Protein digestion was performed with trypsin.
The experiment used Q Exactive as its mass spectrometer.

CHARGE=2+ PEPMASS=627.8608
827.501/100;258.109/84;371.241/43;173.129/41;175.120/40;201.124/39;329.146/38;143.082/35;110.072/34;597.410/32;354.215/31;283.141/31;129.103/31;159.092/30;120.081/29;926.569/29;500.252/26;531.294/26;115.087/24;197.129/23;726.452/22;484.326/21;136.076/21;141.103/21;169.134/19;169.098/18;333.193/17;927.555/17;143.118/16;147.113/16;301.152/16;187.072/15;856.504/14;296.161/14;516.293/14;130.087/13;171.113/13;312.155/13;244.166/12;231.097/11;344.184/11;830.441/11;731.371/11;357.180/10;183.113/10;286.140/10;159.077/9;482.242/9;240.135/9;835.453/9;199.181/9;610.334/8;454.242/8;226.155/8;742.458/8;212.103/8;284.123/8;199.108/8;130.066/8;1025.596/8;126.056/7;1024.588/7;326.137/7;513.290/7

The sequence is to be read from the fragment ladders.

Given a precursor m/z of 627.8608 and a charge of 2+, the neutral mass equals 1253.707 Da.

y series, read from the C-terminus, starting from water plus a proton (19.018):
y1 175.120: +156.102 = R
y3 371.241: +196.121 = a gap, perhaps P + V
y4 484.326: +113.085 = L/I
y5 597.410: +113.084 = L/I
y6 726.452: +129.042 = E
y7 827.501: +101.049 = T
y8 926.569: +99.068 = V
Difference between MH+ and the last y ion: 328.15 = an unassigned stretch

With a proton (1.007) as the starting point, the b ladder from the N-terminus reads:
b2 143.082: +142.075 = a mass that would fit A + A
b3 258.109: +115.027 = D
b4 329.146: +71.037 = A

These steps get as far as [gap 142.075]DAVTELL[gap 196.121]R, leaving the gaps open. Each L may be isoleucine.

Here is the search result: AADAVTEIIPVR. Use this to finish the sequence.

AA weighs 142.074, for the gap of 142.075.
PV weighs 196.121, for the gap of 196.121.
The peptide's calculated mass is 1253.698 Da.

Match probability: 0.90
Assignments: a2 (115.087), b2 (143.082), y1 (175.120), b3 (258.109), DAV internal (286.140), a4 (301.152), b4 (329.146), TEI internal (344.184), y3-17 (354.215), ADAV internal (357.180), y3 (371.241), y4 (484.326), y5 (597.410), y6 (726.452), y7 (827.501), y8 (926.569)